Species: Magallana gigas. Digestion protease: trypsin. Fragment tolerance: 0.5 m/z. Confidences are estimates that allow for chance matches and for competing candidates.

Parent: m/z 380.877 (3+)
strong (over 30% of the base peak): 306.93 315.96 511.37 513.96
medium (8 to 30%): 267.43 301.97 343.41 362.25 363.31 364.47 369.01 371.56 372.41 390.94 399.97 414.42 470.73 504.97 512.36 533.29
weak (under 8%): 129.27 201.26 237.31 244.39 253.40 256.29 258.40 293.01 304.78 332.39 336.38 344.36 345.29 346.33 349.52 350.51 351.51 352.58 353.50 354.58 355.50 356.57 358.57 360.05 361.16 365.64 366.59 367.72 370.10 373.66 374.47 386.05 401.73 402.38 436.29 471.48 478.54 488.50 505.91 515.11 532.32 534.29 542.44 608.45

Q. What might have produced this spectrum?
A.
#1 GGSHPPPPAPVK (prob. 0.99)

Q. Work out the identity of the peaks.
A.
mz,ion
343.41,y3
414.42,y4
511.37,y5
608.45,y6
470.73,y9(2+)
513.96,y10(2+)
362.25,y11(3+)
436.29,b5
533.29,b6
267.43,b6(2+)
315.96,b7(2+)
399.97,b9(2+)
504.97,y10-H2O(2+)
306.93,b7-H2O(2+)
390.94,b9-H2O(2+)
512.36,y5 M+1
534.29,b6 M+1

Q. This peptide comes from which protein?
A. WH1 domain-containing protein (A0A8W8HSM0), residues 357 to 368 (shared; other genes: 2).

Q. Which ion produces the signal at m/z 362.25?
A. It is y11(3+) at m/z 362.25: the last 11 residues (GSHPPPPAPVK), charge 3+.